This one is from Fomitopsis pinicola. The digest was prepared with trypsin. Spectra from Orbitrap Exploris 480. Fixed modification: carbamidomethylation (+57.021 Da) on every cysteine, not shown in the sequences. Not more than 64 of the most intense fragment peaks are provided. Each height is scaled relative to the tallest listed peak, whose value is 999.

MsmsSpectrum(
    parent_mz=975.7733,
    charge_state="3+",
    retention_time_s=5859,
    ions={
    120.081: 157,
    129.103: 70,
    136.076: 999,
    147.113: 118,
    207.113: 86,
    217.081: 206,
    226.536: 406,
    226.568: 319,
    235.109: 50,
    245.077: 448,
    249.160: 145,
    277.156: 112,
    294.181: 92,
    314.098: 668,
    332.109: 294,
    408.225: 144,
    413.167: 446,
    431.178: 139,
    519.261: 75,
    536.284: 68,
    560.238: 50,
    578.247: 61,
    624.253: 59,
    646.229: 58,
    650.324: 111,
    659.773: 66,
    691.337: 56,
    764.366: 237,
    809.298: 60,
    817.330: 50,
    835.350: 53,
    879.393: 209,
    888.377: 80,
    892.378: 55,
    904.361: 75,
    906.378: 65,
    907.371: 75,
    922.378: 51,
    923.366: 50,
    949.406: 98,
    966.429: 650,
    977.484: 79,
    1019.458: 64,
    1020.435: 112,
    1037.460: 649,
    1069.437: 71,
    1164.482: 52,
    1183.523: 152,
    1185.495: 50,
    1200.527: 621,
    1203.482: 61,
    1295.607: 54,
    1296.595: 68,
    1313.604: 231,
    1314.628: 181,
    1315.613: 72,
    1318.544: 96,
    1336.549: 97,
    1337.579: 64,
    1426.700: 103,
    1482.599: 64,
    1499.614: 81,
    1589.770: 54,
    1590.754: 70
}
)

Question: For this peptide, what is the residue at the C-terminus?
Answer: Lysine, K.

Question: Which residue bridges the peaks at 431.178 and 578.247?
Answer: The difference is 147.069, which corresponds to phenylalanine (F), residue mass 147.068.

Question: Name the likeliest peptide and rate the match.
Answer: DESVFLDDDQTAYLLYASDNNQNFK
Confidence: 99%

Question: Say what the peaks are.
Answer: 147.113 y1 | 294.181 y2 | 408.225 y3 | 536.284 y4 | 650.324 y5 | 764.366 y6 | 879.393 y7 | 966.429 y8 | 1037.460 y9 | 1200.527 y10 | 1313.604 y11 | 1426.700 y12 | 1589.770 y13 | 245.077 b2 | 332.109 b3 | 431.178 b4 | 578.247 b5 | 691.337 b6 | 1164.482 b10 | 1336.549 b12 | 1499.614 b13 | 129.103 y1-18 | 277.156 y2-17 | 519.261 y4-17 | 949.406 y8-17 | 1019.458 y9-18 | 1020.435 y9-17 | 1295.607 y11-18 | 1296.595 y11-17 | 314.098 b3-18 | 413.167 b4-18 | 560.238 b5-18 | 1318.544 b12-18 | 1482.599 b13-17 | 217.081 a2 | 207.113 internal AY-28 | 235.109 internal AY | 120.081 immonium F | 136.076 immonium Y

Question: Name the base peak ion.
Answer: The ion observed at m/z 136.076 is immonium Y. It represents the immonium ion of tyrosine.